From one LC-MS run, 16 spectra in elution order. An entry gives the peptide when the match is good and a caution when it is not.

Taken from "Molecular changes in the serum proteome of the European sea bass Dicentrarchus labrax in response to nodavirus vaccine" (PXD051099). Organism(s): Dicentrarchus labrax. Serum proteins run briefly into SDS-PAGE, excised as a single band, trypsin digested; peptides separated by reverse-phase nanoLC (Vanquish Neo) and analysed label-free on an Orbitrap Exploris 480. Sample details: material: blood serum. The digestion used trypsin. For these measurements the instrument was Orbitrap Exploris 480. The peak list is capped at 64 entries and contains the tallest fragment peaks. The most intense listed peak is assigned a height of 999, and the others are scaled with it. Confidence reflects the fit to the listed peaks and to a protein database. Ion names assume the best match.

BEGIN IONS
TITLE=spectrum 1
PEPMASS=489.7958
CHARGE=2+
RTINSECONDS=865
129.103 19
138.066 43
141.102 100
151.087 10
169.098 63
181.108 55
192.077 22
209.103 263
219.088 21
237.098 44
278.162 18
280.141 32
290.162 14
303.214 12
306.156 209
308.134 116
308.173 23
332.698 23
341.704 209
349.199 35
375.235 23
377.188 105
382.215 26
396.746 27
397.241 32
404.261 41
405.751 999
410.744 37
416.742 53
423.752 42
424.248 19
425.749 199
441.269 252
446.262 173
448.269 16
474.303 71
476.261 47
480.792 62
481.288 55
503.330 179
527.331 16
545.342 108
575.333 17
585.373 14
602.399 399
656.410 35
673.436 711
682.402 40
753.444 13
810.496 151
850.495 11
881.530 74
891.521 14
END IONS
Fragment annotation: y2 +RK (303.21), y3 +T (404.26), y4 +V (503.33), y5 +V (602.40), y6 +A (673.44), y7 +H (810.50), y7 2+ (405.75), y8 +A (881.53), y8 2+ (441.27), b2 +PA (169.10), b3 +H (306.16), b5 +AV (476.26), b6 +V (575.33), b8 2+ +TR (416.74), y1-H2O (129.10), y5-NH3 (585.37), y6-NH3 (656.41), y7-H2O 2+ (396.75), y7-NH3 2+ (397.24), b2-H2O (151.09), a2 (141.10), a3 (278.16), a5 (448.27), precursor-H2O 2+ (480.79), AH-CO internal (181.11), AH internal (209.10), AHA internal (280.14), HAV internal (308.17)
Best hit: PAHAVVTRK
Match probability: 99%
Also possible: none close
Modifications: none; Molecular formula: C43H75N15O11; Intensity explained: 73%; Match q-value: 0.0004

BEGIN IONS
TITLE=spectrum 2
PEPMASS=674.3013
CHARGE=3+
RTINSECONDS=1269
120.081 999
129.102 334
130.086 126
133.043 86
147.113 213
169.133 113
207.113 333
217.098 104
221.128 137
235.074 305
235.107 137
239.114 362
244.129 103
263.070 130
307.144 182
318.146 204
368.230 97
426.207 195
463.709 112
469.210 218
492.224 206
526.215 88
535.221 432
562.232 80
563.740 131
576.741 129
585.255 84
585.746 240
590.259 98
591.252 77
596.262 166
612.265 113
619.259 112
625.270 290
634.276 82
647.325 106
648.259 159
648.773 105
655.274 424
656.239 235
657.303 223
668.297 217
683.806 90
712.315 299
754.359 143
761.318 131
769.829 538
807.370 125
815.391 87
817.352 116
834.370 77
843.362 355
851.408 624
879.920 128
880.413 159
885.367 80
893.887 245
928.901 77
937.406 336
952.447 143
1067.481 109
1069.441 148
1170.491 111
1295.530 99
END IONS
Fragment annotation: no ion series assigned
Best hit: unassigned

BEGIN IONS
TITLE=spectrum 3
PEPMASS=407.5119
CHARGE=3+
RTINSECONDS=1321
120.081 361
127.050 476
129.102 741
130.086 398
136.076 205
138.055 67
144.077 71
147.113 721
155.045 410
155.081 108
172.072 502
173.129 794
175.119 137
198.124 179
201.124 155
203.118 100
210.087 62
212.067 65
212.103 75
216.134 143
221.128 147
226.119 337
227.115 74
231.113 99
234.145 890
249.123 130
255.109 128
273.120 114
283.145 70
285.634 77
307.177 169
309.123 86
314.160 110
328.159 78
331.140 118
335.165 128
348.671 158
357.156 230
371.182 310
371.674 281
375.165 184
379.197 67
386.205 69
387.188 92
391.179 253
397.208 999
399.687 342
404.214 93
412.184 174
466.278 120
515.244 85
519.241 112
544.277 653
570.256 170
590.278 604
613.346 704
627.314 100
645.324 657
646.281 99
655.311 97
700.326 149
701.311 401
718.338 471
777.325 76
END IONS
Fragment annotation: y1 +K (147.11), y4 +C[+57.0215]AH (515.24), y5 +M (646.28), y6 +M (777.33), y1-H2O (129.10), y1-NH3 (130.09)
Best hit: LTN[+0.9840]NMMC[+57.0215]AHK
Match probability: 30%
Also possible: LTNN[+0.9840]MMC[+57.0215]AHK, 25%
These differ only in where the modification sits.

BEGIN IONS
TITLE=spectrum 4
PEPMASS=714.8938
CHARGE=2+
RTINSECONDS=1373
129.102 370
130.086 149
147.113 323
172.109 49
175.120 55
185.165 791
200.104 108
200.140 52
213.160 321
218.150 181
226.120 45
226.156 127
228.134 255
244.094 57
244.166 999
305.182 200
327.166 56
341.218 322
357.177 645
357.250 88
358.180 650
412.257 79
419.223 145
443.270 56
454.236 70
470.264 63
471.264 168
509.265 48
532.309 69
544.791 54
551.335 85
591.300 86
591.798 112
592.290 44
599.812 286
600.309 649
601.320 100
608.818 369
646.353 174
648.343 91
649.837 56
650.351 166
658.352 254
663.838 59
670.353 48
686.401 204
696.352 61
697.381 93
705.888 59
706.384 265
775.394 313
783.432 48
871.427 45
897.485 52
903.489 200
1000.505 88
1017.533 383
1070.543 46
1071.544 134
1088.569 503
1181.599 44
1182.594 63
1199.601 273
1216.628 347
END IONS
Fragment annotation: y1 +K (147.11), y2 +A (218.15), y3 +S (305.18), y4 +N (419.22), y5 +L (532.31), y6 +N (646.35), y7 +E (775.39), y8 +K (903.49), y9 +N (1017.53), y9 2+ (509.27), y10 +A (1088.57), y10 2+ (544.79), y11 +Q (1216.63), y11 2+ (608.82), y12 2+ +V (658.35), b2 +LV (213.16), b3 +Q (341.22), b4 +A (412.26), b7 +NKE (783.43), b8 +N (897.49), y1-H2O (129.10), y1-NH3 (130.09), y2-H2O (200.14), y9-NH3 (1000.51), y10-NH3 (1071.54), y11-NH3 (1199.60), y11-H2O 2+ (599.81), y11-NH3 2+ (600.31), y12-NH3 2+ (649.84), a2 (185.17), precursor-H2O 2+ (705.89), precursor-NH3 2+ (706.38), QA-CO internal (172.11), QA internal (200.10), VQ internal (228.13), EN internal (244.09), ENL internal (357.18)
Best hit: LVQANKENLNSAK
Match probability: 99%
Also possible: none close
Modifications: none; Molecular formula: C60H105N19O21; Intensity explained: 70%; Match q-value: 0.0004

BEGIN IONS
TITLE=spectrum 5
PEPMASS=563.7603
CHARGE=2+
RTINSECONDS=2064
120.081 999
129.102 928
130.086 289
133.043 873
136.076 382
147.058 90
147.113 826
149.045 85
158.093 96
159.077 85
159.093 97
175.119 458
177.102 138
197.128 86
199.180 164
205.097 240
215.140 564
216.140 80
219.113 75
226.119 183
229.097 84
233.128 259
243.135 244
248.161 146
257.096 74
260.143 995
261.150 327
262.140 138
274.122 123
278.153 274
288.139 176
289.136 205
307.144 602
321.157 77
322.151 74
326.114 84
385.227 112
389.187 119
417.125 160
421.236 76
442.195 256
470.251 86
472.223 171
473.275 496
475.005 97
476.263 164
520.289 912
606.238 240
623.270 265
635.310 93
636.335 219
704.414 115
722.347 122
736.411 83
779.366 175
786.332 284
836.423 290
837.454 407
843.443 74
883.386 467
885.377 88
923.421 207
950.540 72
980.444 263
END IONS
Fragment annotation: y1 +K (147.11), y2 +M (278.15), y5 +TED (623.27), y6 +Y (786.33), y7 +P (883.39), y7 2+ (442.20), b2 +LE (243.14), y1-H2O (129.10), y1-NH3 (130.09), y2-H2O (260.14), y5-NH3 (606.24), a2 (215.14), immonium Y (136.08)
Best hit: LEPYTEDMK at M+1
Match probability: 99%
Also possible: none close
Modifications: none; Molecular formula: C49H76N10O18S; Intensity explained: 36%; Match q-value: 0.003

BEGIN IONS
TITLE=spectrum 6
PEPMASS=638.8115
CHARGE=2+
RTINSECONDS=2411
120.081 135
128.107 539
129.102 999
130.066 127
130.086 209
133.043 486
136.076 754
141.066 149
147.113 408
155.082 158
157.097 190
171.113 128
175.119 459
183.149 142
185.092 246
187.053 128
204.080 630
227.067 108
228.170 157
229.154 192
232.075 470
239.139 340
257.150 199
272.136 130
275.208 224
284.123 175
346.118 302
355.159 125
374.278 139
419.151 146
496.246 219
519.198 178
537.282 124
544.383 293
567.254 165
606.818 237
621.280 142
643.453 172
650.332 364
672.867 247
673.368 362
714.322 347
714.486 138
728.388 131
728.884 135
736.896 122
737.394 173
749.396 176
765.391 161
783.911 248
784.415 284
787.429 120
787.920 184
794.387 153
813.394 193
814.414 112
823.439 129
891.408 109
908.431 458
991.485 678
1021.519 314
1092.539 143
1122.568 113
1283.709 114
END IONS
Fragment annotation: y1 +R (175.12), y5 (537.28), y7 +DL (765.39), y9 +PE (991.49), y9 2+ (496.25), y10 +T (1092.54), b2 +SP (185.09), a2 (157.10), immonium Y (136.08)
Best hit: SPTPEDLGYAAR
Match probability: 70%
Also possible: none close

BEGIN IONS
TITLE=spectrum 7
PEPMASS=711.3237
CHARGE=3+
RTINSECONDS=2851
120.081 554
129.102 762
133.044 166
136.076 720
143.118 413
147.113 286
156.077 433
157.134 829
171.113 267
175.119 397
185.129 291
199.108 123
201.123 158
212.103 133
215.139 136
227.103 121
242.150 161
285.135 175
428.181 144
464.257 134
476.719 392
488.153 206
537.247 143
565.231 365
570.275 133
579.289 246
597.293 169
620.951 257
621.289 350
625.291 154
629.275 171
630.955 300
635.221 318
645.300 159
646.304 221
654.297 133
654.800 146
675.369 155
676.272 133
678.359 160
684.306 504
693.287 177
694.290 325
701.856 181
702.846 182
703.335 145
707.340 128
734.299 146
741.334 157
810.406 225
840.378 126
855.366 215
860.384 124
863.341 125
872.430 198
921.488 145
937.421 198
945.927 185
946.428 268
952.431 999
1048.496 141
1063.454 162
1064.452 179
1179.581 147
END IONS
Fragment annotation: y1 +R (175.12), y6 (741.33), y8 +PN (952.43), y8 2+ (476.72), b2 +AV (171.11), b9 (1048.50), a2 (143.12), immonium F (120.08), immonium C(cam) (133.04)
Best hit: AVEEKEFQSMPNC[+57.0215]TSAFR at M+1
Match probability: 80%
Also possible: none close

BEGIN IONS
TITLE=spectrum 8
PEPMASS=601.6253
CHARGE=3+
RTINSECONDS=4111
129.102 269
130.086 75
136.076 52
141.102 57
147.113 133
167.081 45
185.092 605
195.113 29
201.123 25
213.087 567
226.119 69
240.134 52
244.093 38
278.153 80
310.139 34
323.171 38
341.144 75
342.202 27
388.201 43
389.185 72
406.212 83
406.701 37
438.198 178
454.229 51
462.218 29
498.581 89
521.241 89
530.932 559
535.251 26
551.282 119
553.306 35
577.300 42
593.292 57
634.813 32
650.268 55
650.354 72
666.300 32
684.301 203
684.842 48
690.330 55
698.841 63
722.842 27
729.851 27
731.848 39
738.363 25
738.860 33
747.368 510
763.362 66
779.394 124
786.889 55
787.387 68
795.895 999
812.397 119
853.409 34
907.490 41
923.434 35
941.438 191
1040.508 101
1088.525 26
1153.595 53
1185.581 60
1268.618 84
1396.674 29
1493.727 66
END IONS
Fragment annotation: y1 +K (147.11), y2 +M (278.15), y3 +Q (406.21), y4 +D (521.24), y5 +Y (684.30), y6 +K (812.40), y6 2+ (406.70), y7 +E (941.44), y8 +V (1040.51), y9 +L (1153.60), y9 2+ (577.30), y10 +D (1268.62), y10 2+ (634.81), y11 +Q (1396.67), y11 2+ (698.84), y12 +P (1493.73), y12 2+ (747.37), y12 3+ (498.58), y13 2+ +P (795.90), y13 3+ (530.93), y14 2+ +D (853.41), b2 +PD (213.09), b3 +P (310.14), b5 +PQ (535.25), b7 +DL (763.36), y1-H2O (129.10), y1-NH3 (130.09), y3-H2O (388.20), y7-H2O (923.43), y7-H2O 2+ (462.22), y12-H2O 2+ (738.36), y12-NH3 2+ (738.86), y13-H2O 2+ (786.89), y13-NH3 2+ (787.39), b4-H2O (389.19), b10-H2O 2+ (551.28), b12-H2O 2+ (690.33), a2 (185.09), PP internal (195.11), PQ internal (226.12), QD internal (244.09), PPQ internal (323.17), PQD internal (341.14), LVE internal (342.20), DPPQ internal (438.20), PQDL internal (454.23), PPQDLV internal (650.35), immonium Y (136.08)
Best hit: PDPPQDLVEKYDQMK
Match probability: 99%
Also possible: none close
Modifications: none; Molecular formula: C79H123N19O27S; Intensity explained: 89%; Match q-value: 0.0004

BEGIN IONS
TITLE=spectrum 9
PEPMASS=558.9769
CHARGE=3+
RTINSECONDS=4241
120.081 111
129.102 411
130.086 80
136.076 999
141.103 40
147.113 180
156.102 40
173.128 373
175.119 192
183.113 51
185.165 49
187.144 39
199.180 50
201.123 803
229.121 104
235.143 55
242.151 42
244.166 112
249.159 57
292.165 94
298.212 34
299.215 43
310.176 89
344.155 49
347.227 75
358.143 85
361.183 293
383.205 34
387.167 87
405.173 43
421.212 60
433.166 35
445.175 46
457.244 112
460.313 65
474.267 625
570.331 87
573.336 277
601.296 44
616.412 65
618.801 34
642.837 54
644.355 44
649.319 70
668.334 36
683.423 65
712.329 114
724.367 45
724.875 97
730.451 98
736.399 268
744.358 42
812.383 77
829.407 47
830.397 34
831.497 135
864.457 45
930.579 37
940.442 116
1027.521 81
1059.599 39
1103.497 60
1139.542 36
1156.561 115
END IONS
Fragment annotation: y1 +K (147.11), y3 +TV (347.23), y4 +I (460.31), y6 +GV (616.41), y7 +N (730.45), y8 +T (831.50), y9 +V (930.58), y10 +E (1059.60), y12 2+ +PM (644.36), b2 +TV (201.12), b7 (744.36), y1-H2O (129.10), y1-NH3 (130.09), b2-H2O (183.11), a2 (173.13), PME internal (358.14), SPME internal (445.18)
Best hit: TVVSPMEVTNGVITVK at M+1
Match probability: 99%
Also possible: none close
Modifications: none; Molecular formula: C73H128N18O24S; Intensity explained: 33%; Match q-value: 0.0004

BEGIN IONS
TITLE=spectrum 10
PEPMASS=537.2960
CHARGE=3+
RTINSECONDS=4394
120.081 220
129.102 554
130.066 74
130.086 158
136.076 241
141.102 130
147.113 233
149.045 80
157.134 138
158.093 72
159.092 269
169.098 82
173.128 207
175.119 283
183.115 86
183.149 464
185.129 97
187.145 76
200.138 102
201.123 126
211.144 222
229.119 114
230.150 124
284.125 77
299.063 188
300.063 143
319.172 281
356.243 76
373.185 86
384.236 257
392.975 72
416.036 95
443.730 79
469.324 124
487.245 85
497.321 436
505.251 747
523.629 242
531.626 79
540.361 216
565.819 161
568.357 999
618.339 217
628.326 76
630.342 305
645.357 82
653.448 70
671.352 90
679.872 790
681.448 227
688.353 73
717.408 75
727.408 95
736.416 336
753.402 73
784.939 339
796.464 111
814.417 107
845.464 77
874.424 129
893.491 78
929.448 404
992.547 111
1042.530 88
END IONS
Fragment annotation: y1 +R (175.12), y3 +SG (319.17), y4 +W (505.25), y5 +L (618.34), y6 +V (717.41), y7 +N[-17.0265] (814.42), y8 +D (929.45), y9 +I (1042.53), y14 2+ (727.41), b4 (384.24), b5 +I (497.32), b6 +A (568.36), b7 +I (681.45), b8 +D (796.46), b9 +N[-17.0265] (893.49), b10 +V (992.55), y1-NH3 (158.09), y4-H2O (487.25), a4 (356.24), a5 (469.32), a6 (540.36), a7 (653.45), precursor-NH3 3+ (531.63), immonium W (159.09)
Best hit: RGGIIAIDN[-17.0265]VLWSGR
Match probability: 90%
Also possible: none close
Modifications: ammonia loss on N9; Molecular formula: C72H116N22O20; Intensity explained: 44%; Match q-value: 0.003

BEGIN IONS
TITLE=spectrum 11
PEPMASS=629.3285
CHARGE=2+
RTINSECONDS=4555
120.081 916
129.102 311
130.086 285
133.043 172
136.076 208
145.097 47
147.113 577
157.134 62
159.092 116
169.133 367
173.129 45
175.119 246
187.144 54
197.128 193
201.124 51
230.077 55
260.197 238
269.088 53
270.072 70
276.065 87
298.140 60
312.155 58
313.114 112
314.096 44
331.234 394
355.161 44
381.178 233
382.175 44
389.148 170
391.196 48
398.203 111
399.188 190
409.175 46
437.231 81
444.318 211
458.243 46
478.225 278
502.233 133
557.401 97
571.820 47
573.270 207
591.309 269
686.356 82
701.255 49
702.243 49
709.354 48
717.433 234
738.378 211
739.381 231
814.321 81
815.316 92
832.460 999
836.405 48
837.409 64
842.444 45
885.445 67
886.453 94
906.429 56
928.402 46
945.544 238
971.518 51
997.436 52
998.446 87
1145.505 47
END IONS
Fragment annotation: y1 +K (147.11), y2 +I (260.20), y3 +A (331.23), y4 +I (444.32), y5 +I (557.40), y6 +C[+57.0215] (717.43), y7 +D (832.46), y8 +I (945.54), y10 2+ +NT[-18.0106] (571.82), b2 +DN (230.08), b3 +T[-18.0106] (313.11), b6 +IDC[+57.0215] (701.26), y1-H2O (129.10), y1-NH3 (130.09), b4-NH3 (409.18), T[-18.0106]ID internal (312.16), IDC[+57.0215] internal (389.15), C[+57.0215]IIA internal (458.24), IDC[+57.0215]I internal (502.23), immonium C(cam) (133.04)
Best hit: DNT[-18.0106]IDC[+57.0215]IIAIK
Match probability: 85%
Also possible: none close
Modifications: dehydration on T3 and carbamidomethylation on C6; Molecular formula: C54H92N14O18S; Intensity explained: 44%; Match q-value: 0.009

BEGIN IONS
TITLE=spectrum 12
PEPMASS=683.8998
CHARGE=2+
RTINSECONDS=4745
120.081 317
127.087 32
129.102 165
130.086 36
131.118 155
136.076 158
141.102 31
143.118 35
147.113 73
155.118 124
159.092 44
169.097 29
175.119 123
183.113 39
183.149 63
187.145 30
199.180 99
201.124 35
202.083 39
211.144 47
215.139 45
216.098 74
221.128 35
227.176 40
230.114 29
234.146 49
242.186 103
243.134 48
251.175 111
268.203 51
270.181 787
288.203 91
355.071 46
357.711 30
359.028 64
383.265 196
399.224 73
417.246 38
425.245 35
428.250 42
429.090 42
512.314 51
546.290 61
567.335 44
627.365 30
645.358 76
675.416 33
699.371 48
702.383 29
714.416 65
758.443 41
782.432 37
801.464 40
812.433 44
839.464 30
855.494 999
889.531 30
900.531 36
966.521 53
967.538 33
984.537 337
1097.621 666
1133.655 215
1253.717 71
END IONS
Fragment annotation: y1 +R (175.12), y2 +L (288.20), y3 +E (417.25), y4 +E (546.29), y5 +V (645.36), y6 +I (758.44), y7 +P (855.49), y7 2+ (428.25), y8 +E (984.54), y9 +L (1097.62), b2 +[+42.0106]-VK (270.18), b3 +L (383.27), b4 +E (512.31), y8-H2O (966.52), a2 (242.19), PI-CO internal (183.15), PI internal (211.14), LE-CO internal (215.14), LE internal (243.13)
Best hit: [+42.0106]-VKLEPIVEELR
Match probability: 85%
Also possible: none close
Modifications: acetylation on the N-terminus; Molecular formula: C62H107N15O19; Intensity explained: 57%; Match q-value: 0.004

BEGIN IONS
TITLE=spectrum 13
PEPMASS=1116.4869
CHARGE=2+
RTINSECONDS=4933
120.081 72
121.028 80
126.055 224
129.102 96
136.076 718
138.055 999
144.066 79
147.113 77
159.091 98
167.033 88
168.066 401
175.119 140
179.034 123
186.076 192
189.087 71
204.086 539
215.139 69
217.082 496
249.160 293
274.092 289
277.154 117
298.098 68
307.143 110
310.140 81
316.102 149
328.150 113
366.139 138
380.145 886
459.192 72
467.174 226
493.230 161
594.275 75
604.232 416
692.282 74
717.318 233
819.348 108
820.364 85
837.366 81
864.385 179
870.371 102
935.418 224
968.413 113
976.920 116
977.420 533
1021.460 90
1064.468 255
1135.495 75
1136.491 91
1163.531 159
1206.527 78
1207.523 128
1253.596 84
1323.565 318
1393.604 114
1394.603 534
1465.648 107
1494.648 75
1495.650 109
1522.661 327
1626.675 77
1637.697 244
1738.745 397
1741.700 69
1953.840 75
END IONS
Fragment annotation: y1 +K (147.11), y2 +C[+57.0215] (307.14), y3 +C[+57.0215] (467.17), y4 +H (604.23), y5 +L (717.32), y6 +F (864.39), y7 +A (935.42), y8 +E (1064.47), y9 +V (1163.53), y10 +C[+57.0215] (1323.57), y11 +A (1394.60), y12 +A (1465.65), y13 +G (1522.66), y14 +D (1637.70), y14 2+ (819.35), y15 +T (1738.75), b2 +SE (217.08), b3 +Y (380.15), b4 +I (493.23), b5 +T (594.28), b8 +DGA (837.37), y1-H2O (129.10), a2 (189.09), IT internal (215.14), YI-CO internal (249.16), YI internal (277.15), HC[+57.0215] internal (298.10), immonium F (120.08), immonium Y (136.08)
Best hit: SEYITDGAAC[+57.0215]VEAFLHC[+57.0215]C[+57.0215]K at M+1
Match probability: 99%
Also possible: none close
Modifications: carbamidomethylation on C10, carbamidomethylation on C17 and carbamidomethylation on C18; Molecular formula: C94H143N25O32S3; Intensity explained: 55%; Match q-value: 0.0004

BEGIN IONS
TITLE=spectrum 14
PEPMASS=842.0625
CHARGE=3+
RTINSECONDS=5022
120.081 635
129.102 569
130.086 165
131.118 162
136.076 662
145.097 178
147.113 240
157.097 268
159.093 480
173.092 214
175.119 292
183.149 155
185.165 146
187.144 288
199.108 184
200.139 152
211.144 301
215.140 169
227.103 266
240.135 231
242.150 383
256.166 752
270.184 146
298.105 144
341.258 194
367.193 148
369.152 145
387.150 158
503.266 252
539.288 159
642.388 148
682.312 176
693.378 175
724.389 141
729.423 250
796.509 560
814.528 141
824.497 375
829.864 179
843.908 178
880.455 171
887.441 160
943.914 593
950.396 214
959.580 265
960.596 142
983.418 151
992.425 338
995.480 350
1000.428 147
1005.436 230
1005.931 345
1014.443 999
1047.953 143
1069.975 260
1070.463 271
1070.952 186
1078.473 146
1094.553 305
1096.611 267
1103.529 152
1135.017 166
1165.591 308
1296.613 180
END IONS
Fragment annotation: y1 +K (147.11), y4 +PC[+57.0215]V (503.27), y17 2+ (1014.44), y18 2+ +Q (1078.47), y19 2+ +L (1135.02), b2 +VG (157.10), b3 +V (256.17), y1-NH3 (130.09), y17-H2O 2+ (1005.44), y17-NH3 2+ (1005.93), a2 (129.10), PAA internal (240.14), AAV internal (242.15), GVL internal (270.18), immonium Y (136.08)
Best hit: VGVLQPAAVSVYEYYDQTPC[+57.0215]VK + a calcium ion in place of two protons (+37.947 Da) (site open)
Match probability: 40%
Also possible: none close

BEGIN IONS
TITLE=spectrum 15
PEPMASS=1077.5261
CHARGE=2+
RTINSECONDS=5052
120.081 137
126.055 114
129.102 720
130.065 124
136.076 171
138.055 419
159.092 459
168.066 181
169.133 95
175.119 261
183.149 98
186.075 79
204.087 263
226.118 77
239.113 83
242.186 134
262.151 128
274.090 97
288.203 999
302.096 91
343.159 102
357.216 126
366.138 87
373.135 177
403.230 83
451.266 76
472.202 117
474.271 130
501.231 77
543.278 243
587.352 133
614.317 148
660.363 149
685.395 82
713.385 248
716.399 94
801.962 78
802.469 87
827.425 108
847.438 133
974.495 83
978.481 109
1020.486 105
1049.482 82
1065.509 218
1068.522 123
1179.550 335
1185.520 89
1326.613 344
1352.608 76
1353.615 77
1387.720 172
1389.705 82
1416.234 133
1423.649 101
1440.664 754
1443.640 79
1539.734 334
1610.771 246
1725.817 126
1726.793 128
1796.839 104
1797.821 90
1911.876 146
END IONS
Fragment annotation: y1 +R (175.12), y2 +L (288.20), y3 +D (403.23), y4 +A (474.27), y5 +I (587.35), y6 +E (716.40), y7 +M (847.44), y8 +M (978.48), y9 +S (1065.51), y10 +N (1179.55), y11 +F (1326.61), y12 +N (1440.66), y13 +V (1539.73), y14 +A (1610.77), y15 +D (1725.82), y16 +A (1796.84), y17 +D (1911.88), y18 2+ +K (1020.49), b2 +LK (242.19), b3 +D (357.22), b5 +AD (543.28), b6 +A (614.32), b7 +V (713.39), b8 +N (827.43), b9 +F (974.50), y12-NH3 (1423.65), a7 (685.40), precursor-NH3 2+ (1068.52), DAD internal (302.10), DADA internal (373.14), immonium F (120.08)
Best hit: LKDADAVNFNSMMEIADLR at M+1
Match probability: 99%
Also possible: none close
Modifications: none; Molecular formula: C91H149N25O31S2; Intensity explained: 57%; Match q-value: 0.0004

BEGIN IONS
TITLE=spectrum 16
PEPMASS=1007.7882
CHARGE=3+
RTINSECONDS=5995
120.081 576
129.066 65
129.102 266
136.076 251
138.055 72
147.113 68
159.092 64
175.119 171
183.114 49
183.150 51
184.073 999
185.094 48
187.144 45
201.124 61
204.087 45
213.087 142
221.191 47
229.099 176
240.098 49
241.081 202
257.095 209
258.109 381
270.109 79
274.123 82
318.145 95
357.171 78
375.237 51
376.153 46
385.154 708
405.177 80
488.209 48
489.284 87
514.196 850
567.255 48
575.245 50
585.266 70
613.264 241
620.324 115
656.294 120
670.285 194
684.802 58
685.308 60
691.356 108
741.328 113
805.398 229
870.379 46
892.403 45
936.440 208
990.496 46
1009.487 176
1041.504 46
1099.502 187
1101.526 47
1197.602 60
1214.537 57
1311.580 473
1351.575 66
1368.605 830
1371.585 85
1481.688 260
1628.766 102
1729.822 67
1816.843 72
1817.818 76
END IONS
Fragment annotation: y1 +R (175.12), y3 +SL (375.24), y4 +N (489.28), y5 +M (620.32), y6 +A (691.36), y7 +N (805.40), y8 +M (936.44), y9 +Y (1099.50), y10 +D (1214.54), y11 +P (1311.58), y11 2+ (656.29), y12 +G (1368.61), y12 2+ (684.80), y13 +L (1481.69), y14 +F (1628.77), y15 +T (1729.82), y16 +S (1816.84), b2 +C[+39.9949]L (257.10), b3 +Q (385.15), b4 +E (514.20), b5 +V (613.26), b6 +G (670.29), b7 +A (741.33), b8 +E (870.38), y12-NH3 (1351.58), a2 (229.10), GA internal (129.07), SL-H2O internal (183.11), PD-CO internal (185.09), SL internal (201.12), PD internal (213.09), QE-H2O internal (240.10), QE internal (258.11), GPD internal (270.11), PDY internal (376.15), immonium F (120.08), immonium Y (136.08), y12 2+ isotope (685.31)
Best hit: C[+39.9949]LQEVGAETSFSTFLGPDYMNAMNSLR
Match probability: 75%
Also possible: none close